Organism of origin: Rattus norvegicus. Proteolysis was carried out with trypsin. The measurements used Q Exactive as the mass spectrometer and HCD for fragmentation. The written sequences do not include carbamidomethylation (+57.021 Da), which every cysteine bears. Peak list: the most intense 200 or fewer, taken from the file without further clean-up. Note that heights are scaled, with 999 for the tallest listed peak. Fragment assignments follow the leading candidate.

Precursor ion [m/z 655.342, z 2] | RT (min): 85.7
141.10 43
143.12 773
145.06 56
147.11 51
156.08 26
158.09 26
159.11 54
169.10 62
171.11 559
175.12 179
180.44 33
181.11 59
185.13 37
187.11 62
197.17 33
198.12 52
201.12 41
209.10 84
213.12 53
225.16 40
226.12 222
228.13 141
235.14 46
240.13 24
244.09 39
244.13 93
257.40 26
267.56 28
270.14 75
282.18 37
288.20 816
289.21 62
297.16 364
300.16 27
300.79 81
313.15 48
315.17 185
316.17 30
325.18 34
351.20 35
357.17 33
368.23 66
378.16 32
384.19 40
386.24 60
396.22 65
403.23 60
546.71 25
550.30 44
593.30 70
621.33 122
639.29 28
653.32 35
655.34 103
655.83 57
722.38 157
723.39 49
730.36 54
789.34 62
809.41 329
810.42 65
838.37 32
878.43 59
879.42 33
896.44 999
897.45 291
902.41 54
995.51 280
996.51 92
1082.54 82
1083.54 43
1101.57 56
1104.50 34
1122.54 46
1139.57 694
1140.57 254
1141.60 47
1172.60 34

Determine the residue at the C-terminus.
Arginine, i.e. R.

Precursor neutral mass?
1308.669 Da, calculated as (m/z − 1.00728) × 2.

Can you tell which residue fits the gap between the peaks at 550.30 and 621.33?
Taking the difference yields 71.03, in agreement with alanine (A), residue mass 71.04.

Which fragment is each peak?
a_2 (143.12); internal GS (145.06); y_1-NH3 (158.09); internal SV-CO (159.11); internal SV-H2O (169.10); b_2 (171.11); y_1 (175.12); internal SV (187.11); internal VGS-H2O (226.12); b_3 (228.13); internal VGS (244.13); y_2 (288.20); y_2 isotope (289.21); b_4-H2O (297.16); b_4 (315.17); b_4 isotope (316.17); b_5-H2O (396.22); y_3 (403.23); y_4 (550.30); y_5 (621.33); y_6 (722.38); y_6 isotope (723.39); y_7 (809.41); y_7 isotope (810.42); y_8-H2O (878.43); y_8-NH3 (879.42); y_8 (896.44); y_8 isotope (897.45); y_9 (995.51); y_9 isotope (996.51); y_10 (1082.54); y_10 isotope (1083.54); y_11-NH3 (1122.54); y_11 (1139.57); y_11 isotope (1140.57)

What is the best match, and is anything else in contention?
AVGSVSSTAFDIR (99%)

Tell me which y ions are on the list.
y1, y2, y3, y4, y5, y6, y7, y8, y9, y10 and y11.